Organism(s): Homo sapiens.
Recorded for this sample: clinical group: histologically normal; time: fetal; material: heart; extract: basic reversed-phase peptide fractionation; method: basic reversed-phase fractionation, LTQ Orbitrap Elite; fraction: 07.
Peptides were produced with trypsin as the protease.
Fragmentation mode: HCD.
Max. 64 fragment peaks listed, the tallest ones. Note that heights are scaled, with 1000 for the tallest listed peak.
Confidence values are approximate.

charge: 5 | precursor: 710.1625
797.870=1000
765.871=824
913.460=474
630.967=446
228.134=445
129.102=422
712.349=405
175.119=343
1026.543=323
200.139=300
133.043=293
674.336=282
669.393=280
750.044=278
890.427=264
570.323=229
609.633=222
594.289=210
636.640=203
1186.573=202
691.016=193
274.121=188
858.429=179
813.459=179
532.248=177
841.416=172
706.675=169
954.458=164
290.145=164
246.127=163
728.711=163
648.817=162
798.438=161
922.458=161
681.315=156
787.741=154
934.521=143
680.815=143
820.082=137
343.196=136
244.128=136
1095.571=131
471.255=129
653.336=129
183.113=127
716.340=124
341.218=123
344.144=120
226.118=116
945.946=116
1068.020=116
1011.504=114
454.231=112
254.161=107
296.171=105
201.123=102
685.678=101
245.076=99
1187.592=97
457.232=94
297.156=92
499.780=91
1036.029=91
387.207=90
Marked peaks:
133.043  immonium C(cam)
175.119  y1
200.139  int VQ-CO
226.118  b2-H2O
228.134  int VQ
244.128  b2
245.076  int ED
246.127  int IC[+57.0215]-CO
274.121  int IC[+57.0215]
290.145  y2
341.218  int LLN
343.196  b3
344.144  int VED
387.207  int IC[+57.0215]L
454.231  b4-NH3
457.232  b8++
471.255  b4
532.248  y14+++
570.323  b5
636.640  y17+++
648.817  y12-CH4SO++
669.393  b6
674.336  y18+++
680.815  y12++
681.315  y12++ isotope
712.349  y19+++
750.044  y20+++
765.871  y14-CH4SO++
787.741  y21+++
797.870  y14++
798.438  b7
858.429  y16-CH4SO++
890.427  y16++
913.460  b8
922.458  y17-CH4SO++
945.946  y17-NH3++
954.458  y17++
1026.543  b9
1068.020  y19++
1186.573  b10
1187.592  b21-NH3++
Candidate sequences:
1. DKVQVVEDIC[+57.0215]LLNIQGKPHGM[+15.9949]EGALPNREDR, probability 99%
PTMs: carbamidomethylation on C10 and oxidation on M21 | Precursor error: +1.2 ppm | Matched intensity: 72% | Protein match: EMILIN-2 (EMILIN2, Q9BXX0) | Position in protein: 544-574 | Taxon: Homo sapiens | Order not fixed by the main ion series: D1-K2, G16-K17, P18-H19, G20-E29